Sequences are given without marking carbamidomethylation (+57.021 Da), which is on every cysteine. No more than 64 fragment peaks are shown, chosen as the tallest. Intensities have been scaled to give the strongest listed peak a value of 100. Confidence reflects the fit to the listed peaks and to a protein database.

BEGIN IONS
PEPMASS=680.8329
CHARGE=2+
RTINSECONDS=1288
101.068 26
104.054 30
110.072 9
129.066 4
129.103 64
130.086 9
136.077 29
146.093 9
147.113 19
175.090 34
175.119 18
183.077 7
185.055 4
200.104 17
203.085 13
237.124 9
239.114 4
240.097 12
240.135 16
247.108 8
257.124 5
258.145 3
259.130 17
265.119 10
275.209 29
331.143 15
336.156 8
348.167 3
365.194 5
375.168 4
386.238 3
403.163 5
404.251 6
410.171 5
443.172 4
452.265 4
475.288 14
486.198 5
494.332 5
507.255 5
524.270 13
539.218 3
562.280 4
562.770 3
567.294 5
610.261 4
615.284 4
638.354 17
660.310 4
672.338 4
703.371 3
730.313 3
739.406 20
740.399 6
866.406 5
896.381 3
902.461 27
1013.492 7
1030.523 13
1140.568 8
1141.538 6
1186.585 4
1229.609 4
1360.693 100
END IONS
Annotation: 129.103 = y1-H2O; 175.090 = a2; 104.054 = imm M; 136.077 = imm Y; 275.209 = y2; 902.461 = y7; 739.406 = y6; 147.113 = y1; 200.104 = int AQ; 638.354 = y5; 240.135 = int EK-H2O; 331.143 = b3; 475.288 = y4; 203.085 = b2; 1030.523 = y8; 265.119 = int YT; 130.086 = y1-NH3; 237.124 = int YT-CO; 247.108 = int YT-H2O; 336.156 = int TYA; 1140.568 = y9-H2O; 1013.492 = y8-NH3; 404.251 = y3; 507.255 = y8-NH3++; 257.124 = int QQ; 1229.609 = y10; 258.145 = int EK; 386.238 = y3-H2O
Sequences that fit:
1. MAQQYTYAEKK 0.99
Molecular formula: C60H93N15O19S
Calculated monoisotopic mass: 1359.6493 Da
Matched intensity: 58%
Backbone bonds with an ion: 10 of 10
Source protein: Histidine--tRNA ligase (hisS, A0AAE6M688)
Position in protein: 385-395
Stretches of unproven order: none

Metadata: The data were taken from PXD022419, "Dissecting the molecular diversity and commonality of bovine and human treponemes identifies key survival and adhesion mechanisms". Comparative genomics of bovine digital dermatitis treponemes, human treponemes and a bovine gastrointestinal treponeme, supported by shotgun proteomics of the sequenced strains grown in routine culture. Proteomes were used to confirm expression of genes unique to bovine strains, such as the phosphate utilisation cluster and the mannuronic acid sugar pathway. Recorded for this sample: material: cell pellet. Digestion enzyme: trypsin. MS/MS acquired on Q Exactive.